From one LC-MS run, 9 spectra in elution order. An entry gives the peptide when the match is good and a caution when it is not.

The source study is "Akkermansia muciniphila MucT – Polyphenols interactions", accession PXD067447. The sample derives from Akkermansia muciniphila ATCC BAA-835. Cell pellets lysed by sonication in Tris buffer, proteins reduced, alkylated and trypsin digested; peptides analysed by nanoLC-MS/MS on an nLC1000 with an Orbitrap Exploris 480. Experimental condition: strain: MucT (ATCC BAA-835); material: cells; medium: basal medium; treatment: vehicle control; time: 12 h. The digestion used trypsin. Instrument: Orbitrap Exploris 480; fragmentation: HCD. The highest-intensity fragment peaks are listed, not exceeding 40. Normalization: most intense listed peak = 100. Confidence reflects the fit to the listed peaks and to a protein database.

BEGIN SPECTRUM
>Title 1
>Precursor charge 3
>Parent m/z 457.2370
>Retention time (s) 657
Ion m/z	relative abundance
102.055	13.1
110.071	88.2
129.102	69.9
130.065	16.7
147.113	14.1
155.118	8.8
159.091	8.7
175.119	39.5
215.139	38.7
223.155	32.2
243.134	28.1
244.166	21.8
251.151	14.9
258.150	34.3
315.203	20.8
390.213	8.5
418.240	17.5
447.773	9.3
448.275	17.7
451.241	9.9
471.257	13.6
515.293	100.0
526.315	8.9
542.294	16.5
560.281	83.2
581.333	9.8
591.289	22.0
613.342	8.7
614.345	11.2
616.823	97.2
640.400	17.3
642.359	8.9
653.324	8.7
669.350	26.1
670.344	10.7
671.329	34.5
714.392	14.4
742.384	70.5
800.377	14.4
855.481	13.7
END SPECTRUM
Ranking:
1. HIVRTGDTWER, probability 90%
Ion assignments: E immonium 102.055; H immonium 110.071; W immonium 159.091; y1 175.119; a2 223.155; b2 251.151; b7^2 390.213; y9^2 560.281; y4 591.289; y10^2 616.823
Probably co-isolated: GNRVVSELPKDR/3 at m/z 457.26, with y3 418.240; y4 515.293; b6 613.342; b7 742.384

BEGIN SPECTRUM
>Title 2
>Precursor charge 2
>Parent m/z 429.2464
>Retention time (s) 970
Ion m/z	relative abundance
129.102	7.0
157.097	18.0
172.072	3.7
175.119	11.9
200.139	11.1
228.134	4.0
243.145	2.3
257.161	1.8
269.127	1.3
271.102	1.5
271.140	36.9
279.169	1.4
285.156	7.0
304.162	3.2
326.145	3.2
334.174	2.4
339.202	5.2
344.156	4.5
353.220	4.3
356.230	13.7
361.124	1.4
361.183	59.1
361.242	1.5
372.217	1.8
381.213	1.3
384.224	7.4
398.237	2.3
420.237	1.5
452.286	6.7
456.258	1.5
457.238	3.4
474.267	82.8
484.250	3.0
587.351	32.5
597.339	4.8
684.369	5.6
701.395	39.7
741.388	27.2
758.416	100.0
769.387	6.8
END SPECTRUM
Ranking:
1. VGNLIGER, probability 99%
Ion assignments: a2 129.102; b2 157.097; int GN 172.072; y1 175.119; int NL-28 200.139; int NL 228.134; a3 243.145; b3 271.140; int GNL 285.156; y2 304.162; y3-17 344.156; a4 356.230; y3 361.183; b4 384.224; int GNLI 398.237; parent-18^2 420.237; y4-18 456.258; y4-17 457.238; y4 474.267; y5 587.351; y6-17 684.369; y6 701.395; y7-17 741.388; y7 758.416

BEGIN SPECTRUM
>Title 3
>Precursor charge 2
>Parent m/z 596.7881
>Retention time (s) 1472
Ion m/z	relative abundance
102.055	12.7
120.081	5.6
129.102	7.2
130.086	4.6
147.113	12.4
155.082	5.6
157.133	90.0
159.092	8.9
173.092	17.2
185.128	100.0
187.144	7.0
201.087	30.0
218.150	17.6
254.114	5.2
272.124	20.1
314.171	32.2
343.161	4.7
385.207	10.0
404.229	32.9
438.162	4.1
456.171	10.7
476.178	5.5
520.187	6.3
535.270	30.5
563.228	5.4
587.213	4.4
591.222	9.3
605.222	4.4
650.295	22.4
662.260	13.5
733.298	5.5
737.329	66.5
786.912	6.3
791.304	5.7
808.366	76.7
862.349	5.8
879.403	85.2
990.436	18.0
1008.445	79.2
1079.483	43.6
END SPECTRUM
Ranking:
1. LAEAASDMWAK, probability 99%
Ion assignments: E immonium 102.055; y1-18 129.102; y1-17 130.086; y1 147.113; a2 157.133; W immonium 159.092; int AE-28 173.092; b2 185.128; int AE 201.087; y2 218.150; int AEA-18 254.114; int AEA 272.124; b3 314.171; int AEAA 343.161; b4 385.207; y3 404.229; int SDMW 520.187; y4 535.270; y5 650.295; y6 737.329; y7 808.366; y8 879.403; y9-18 990.436; y9 1008.445; y10 1079.483

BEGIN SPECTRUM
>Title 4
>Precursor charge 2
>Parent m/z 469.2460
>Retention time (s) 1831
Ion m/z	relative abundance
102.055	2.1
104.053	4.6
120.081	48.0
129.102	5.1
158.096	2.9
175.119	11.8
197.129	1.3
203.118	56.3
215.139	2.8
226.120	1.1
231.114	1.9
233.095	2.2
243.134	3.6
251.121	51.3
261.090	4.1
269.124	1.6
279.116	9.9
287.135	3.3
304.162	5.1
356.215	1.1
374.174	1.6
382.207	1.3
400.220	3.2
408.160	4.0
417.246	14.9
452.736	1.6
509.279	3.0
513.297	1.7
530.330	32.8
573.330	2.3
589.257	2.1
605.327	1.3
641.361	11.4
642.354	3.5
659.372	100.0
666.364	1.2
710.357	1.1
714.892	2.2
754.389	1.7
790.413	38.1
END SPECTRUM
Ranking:
1. FMELLER, probability 99%
Ion assignments: E immonium 102.055; M immonium 104.053; F immonium 120.081; y1 175.119; int EL-28 215.139; int ME-28 233.095; int EL 243.134; a2 251.121; int ME 261.090; b2 279.116; y2-17 287.135; y2 304.162; int ELL 356.215; int MEL 374.174; y3-17 400.220; b3 408.160; y3 417.246; y4 530.330; y5-18 641.361; y5 659.372; y6 790.413

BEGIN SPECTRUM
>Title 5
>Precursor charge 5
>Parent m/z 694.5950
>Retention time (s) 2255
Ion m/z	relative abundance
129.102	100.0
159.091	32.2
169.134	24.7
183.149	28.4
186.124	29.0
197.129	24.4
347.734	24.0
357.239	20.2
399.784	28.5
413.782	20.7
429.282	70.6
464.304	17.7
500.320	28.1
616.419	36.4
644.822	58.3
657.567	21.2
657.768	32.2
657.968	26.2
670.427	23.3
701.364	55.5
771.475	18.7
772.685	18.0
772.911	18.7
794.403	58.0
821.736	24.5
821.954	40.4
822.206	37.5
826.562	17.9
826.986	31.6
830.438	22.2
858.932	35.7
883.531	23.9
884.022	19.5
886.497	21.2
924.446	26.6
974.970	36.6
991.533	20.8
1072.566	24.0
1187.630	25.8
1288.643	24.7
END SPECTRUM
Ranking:
1. GKPVVLAASTHDGEEVLIAEAARKAGGFPLIVPR, probability 60%
Ion assignments: b2 186.124; y6^2 347.734; y32^5 657.567; y32^5+i 657.768; y32^5+2i 657.968; y16^2 826.986; y17^2 883.531
Probably co-isolated: KLKFVPITMEWLTDGEDTGLAPGKK/4 at m/z 694.38, with y4 429.282; y5 500.320; b5 616.419; y7 670.427; y8 771.475; y9 886.497; y11 1072.566; y13 1288.643

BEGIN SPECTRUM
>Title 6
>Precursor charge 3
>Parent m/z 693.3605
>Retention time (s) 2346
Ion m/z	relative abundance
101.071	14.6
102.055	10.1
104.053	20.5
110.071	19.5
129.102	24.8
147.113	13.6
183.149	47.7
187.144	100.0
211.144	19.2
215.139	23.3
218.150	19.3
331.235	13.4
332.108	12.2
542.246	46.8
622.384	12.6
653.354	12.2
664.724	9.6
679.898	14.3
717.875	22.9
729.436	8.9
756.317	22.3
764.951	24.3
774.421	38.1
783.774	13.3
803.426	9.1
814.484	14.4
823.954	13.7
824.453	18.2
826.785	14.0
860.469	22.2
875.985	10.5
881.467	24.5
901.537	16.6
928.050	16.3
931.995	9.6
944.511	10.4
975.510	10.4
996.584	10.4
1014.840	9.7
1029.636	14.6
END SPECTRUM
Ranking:
1. GASTDVIEASARAYLNAVNR, probability 90%
Ion assignments: a2 101.071; E immonium 102.055; y12^2 653.354; y13^2 717.875; y14^2 774.421; y15^2 823.954; y15^2+i 824.453; y16^2 881.467; y17^2 931.995; y18^2 975.510

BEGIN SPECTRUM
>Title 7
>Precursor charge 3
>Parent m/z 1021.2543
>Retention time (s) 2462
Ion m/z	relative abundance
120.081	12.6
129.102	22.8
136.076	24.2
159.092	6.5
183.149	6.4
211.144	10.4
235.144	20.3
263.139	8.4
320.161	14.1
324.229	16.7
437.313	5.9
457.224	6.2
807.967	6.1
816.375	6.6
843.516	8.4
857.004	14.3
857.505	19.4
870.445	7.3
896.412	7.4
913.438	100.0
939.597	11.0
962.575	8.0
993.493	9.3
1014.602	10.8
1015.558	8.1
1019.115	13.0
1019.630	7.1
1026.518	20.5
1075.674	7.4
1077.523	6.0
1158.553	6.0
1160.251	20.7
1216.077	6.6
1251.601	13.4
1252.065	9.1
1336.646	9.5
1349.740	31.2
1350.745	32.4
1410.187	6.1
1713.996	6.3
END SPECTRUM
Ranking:
1. KIVGLEGFGIKITEQVPLIIPPNEQNSK, probability 60%
Ion assignments: F immonium 120.081; y1-18 129.102; int PL-28 183.149; int PL 211.144; b3-17 324.229; int PLII 437.313; y8^2 457.224; y7 816.375; b16^2 857.004; b16^2+i 857.505; y8-17 896.412; y8 913.438; b10 1014.602; parent-17^3 1015.558; y9 1026.518; y12 1349.740; y12+i 1350.745

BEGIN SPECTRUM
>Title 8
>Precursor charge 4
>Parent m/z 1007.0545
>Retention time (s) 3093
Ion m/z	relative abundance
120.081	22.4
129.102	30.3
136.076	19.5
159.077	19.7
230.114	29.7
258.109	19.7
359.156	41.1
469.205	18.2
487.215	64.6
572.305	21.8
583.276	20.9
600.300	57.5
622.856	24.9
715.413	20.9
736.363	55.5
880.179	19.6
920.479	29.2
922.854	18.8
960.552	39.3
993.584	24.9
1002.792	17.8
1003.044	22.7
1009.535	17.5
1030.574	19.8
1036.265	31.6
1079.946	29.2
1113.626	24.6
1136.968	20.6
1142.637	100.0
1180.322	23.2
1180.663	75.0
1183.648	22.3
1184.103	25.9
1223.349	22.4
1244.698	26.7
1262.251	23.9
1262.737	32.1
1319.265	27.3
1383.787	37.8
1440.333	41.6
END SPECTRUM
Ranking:
1. TGAEQISTMQVLENGQVVLIRLEGITPVKALPYETAR, probability 90%
Ion assignments: Y immonium 136.076; b2 159.077; b3 230.114; int EQ 258.109; b4 359.156; b5-18 469.205; b5 487.215; a6 572.305; b6-17 583.276; b6 600.300; y11^2 622.856; y6 736.363; y8 920.479; y25^3 922.854; y26^3 960.552; y27^3 993.584; parent-17^4 1002.792; parent-17^4+i 1003.044; y9-18 1030.574; y28^3 1036.265; y29^3 1079.946; y30^3 1113.626; y31^3 1142.637; y32^3 1180.322; y32^3+i 1180.663; y11 1244.698; y23^2 1262.251; y24^2 1319.265; y25^2 1383.787; y26^2 1440.333

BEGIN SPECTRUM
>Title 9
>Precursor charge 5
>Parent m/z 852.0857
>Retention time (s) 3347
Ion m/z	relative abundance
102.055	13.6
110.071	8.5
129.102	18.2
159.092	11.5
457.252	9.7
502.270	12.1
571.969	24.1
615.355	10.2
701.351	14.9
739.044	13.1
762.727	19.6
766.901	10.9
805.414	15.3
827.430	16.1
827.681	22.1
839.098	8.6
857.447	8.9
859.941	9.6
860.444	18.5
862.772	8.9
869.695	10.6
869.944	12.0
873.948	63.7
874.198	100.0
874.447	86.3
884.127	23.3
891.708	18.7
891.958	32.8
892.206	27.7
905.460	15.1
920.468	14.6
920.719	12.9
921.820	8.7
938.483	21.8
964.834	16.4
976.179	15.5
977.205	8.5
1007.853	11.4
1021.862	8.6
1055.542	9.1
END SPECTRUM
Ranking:
1. EQLIDQLTKKLSDILLGEKIPLDVVNEQTGEIIIPANR, probability 60%
Ion assignments: a1 102.055; y4 457.252